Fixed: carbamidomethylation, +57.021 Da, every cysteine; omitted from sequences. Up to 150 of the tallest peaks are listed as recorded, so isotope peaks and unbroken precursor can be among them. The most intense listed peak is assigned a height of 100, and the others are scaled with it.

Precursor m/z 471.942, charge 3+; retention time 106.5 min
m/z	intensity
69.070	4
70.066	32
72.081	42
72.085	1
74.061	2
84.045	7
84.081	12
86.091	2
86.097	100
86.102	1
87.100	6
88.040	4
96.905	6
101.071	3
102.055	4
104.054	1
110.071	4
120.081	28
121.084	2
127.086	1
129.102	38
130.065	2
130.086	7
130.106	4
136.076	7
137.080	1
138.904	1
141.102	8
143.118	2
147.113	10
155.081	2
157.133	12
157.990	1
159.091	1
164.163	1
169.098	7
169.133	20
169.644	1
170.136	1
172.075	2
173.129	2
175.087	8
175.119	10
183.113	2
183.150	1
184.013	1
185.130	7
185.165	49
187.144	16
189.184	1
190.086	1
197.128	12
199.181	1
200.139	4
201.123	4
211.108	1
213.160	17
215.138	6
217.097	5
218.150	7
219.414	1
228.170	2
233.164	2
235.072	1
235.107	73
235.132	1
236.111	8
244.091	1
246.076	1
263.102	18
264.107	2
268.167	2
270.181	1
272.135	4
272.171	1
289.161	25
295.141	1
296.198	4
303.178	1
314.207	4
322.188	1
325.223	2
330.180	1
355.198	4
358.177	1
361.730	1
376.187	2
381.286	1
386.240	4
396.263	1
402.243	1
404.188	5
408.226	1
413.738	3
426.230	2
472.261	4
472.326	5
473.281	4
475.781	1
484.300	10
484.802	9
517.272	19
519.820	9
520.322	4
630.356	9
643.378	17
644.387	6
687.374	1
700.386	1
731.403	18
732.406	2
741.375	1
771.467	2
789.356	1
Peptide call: DFIAPVKPNTIAK (confident)
Explained intensity: 66% | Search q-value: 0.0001 | Measured neutral mass: 1412.804 Da | Order not fixed by the main ion series: D1-F2, P5-V6, P8-I11
Ion assignments: 70.066 immonium P; 72.081 immonium V; 74.061 y1^2; 84.081 immonium K-17; 86.097 immonium L/I; 87.100 immonium L/I+i; 88.040 a1; 120.081 immonium F; 121.084 immonium F+i; 129.102 y1-18; 130.086 y1-17; 130.106 y1-18+i; 141.102 internal-AP-28; 147.113 y1; 157.133 internal-IA-28; 169.098 internal-AP; 169.133 internal-PV-28; 170.136 internal-PV-28+i; 185.130 internal-IA; 187.144 internal-TI-28; 197.128 internal-PV; 200.139 y2-18; 201.123 y2-17; 215.138 internal-TI; 218.150 y2; 228.170 internal-VK; 235.107 a2; 236.111 a2+i; 263.102 b2; 264.107 b2+i; 268.167 internal-APV; 314.207 y3-17; 322.188 y6^2; 325.223 internal-PVK; 358.177 b3-18; 376.187 b3; 386.240 y7^2; 396.263 internal-APVK; 475.781 y9-17^2; 484.300 y9^2; 484.802 y9^2+i; 519.820 y10^2; 520.322 y10^2+i; 643.378 y6; 771.467 y7

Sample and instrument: Proteins were subjected to digestion with trypsin. Measured on Q Exactive (HCD).